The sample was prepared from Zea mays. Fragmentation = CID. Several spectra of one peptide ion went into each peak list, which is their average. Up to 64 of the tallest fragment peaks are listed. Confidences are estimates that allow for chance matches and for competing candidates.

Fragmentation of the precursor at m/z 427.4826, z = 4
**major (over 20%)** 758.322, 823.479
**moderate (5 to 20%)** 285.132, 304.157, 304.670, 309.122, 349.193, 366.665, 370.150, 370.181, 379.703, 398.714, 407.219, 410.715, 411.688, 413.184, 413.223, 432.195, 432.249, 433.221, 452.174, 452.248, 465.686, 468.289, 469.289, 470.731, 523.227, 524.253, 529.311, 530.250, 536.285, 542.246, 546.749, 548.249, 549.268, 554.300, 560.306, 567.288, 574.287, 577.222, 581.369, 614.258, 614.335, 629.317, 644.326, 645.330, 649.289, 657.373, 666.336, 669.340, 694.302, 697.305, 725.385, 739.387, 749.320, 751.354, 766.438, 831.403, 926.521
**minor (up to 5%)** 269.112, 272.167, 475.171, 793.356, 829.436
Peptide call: KFHQQNTGGQLHALK - 0.90
Formula: C75H119N25O21
Matched intensity: 11%
Order not shown by the fragments: K1-H3, N6-T7, G9-Q10, H12-K15
Fragment ions:
413.22 b3
468.29 y4
524.25 b4-NH3
581.37 y5
669.34 b5
766.44 y7
823.48 y8